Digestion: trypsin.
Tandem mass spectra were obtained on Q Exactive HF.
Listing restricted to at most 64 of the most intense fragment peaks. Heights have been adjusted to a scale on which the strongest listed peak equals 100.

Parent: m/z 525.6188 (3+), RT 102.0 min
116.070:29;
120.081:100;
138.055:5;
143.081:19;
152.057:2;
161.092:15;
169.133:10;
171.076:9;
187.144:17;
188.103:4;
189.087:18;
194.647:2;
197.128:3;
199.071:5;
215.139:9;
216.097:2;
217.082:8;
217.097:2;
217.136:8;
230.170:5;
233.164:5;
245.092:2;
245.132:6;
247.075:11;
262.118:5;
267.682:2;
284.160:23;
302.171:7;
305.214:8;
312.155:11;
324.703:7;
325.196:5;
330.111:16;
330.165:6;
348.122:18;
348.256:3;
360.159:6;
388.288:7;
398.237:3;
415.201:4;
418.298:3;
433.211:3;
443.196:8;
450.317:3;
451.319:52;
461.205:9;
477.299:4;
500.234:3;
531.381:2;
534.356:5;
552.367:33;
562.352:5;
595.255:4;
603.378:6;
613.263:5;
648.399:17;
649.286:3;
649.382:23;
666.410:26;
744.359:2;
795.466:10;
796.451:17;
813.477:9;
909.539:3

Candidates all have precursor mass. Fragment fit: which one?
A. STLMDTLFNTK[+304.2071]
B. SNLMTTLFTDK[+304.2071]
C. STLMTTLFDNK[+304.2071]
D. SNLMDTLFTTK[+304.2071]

Candidate A: STLMDTLFNTK[+304.2071]. Matched b and y ions by option: 8 for A, 1 for B, 4 for C and 2 for D.

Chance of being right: 99%
Annotation: 451.319 (y(1)) | 552.367 (y(2)) | 666.410 (y(3)) | 813.477 (y(4)) | 189.087 (b(2)) | 302.171 (b(3)) | 433.211 (b(4)) | 649.286 (b(6)) | 534.356 (y(2)-H2O) | 267.682 (y(2)-H2O 2+) | 648.399 (y(3)-H2O) | 649.382 (y(3)-NH3) | 324.703 (y(3)-H2O 2+) | 325.196 (y(3)-NH3 2+) | 795.466 (y(4)-H2O) | 796.451 (y(4)-NH3) | 398.237 (y(4)-H2O 2+) | 909.539 (y(5)-NH3) | 171.076 (b(2)-H2O) | 284.160 (b(3)-H2O) | 415.201 (b(4)-H2O) | 744.359 (b(7)-H2O) | 161.092 (a(2)) | 187.144 (int TL-CO) | 188.103 (int NT-CO) | 197.128 (int TL-H2O) | 199.071 (int DT-H2O) | 215.139 (int TL) | 216.097 (int NT) | 217.082 (int DT) | 217.136 (int LM-CO) | 245.132 (int LM) | 247.075 (int MD) | 262.118 (int FN) | 312.155 (int DTL-H2O) | 330.111 (int MDT-H2O) | 330.165 (int DTL) | 348.122 (int MDT) | 360.159 (int LMD) | 461.205 (int TLMD) | 120.081 (Imm-F) | 305.214 (intact tag)